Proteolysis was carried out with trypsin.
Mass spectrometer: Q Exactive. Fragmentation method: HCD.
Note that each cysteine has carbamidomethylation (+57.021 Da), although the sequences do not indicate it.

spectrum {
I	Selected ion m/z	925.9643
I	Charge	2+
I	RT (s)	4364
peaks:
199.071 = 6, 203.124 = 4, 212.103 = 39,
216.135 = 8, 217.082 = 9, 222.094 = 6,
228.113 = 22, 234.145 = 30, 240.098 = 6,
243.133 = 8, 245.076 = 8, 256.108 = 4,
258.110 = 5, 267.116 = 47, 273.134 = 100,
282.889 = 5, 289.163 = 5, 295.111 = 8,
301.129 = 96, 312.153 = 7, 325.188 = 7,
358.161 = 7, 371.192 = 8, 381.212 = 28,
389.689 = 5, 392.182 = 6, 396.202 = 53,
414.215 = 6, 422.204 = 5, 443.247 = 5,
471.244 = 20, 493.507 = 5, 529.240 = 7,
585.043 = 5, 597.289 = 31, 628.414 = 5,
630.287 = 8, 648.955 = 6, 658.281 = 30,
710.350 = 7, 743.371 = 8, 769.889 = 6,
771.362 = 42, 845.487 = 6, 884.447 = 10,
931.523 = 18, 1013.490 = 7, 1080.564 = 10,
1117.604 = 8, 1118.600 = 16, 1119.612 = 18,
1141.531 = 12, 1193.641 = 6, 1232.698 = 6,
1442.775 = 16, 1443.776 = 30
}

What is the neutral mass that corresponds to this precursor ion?
1849.914 Da. Working: subtract the proton mass 1.00728 from the m/z, then multiply by 2.

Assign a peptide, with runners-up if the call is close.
{"HYLDEIIEQISEFSK": "confident, 99%"}

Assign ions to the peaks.
internal SE-H2O: 199.071
y2-H2O: 216.135
internal SE: 217.082
y2: 234.145
internal EQ-H2O: 240.098
internal EI: 243.133
internal DE: 245.076
internal EQ: 258.110
a2: 273.134
b2: 301.129
internal LDE: 358.161
internal IEQ: 371.192
y3: 381.212
internal YLD: 392.182
b3-H2O: 396.202
b3: 414.215
internal LDEI: 471.244
b4: 529.240
y5: 597.289
a5: 630.287
b5: 658.281
y12-H2O++: 710.350
a6: 743.371
b6: 771.362
b7: 884.447
b8: 1013.490
y9: 1080.564
y10: 1193.641

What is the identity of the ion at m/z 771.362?
m/z: 771.362 | Ion: b6 | Description: the first 6 residues (HYLDEI), charge 1+

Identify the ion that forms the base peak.
The signal at m/z 273.134 corresponds to a2, namely the first 2 residues (HY), charge 1+, minus CO.

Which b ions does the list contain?
b2, b3, b4, b5, b6, b7 and b8.

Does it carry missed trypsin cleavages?
None present.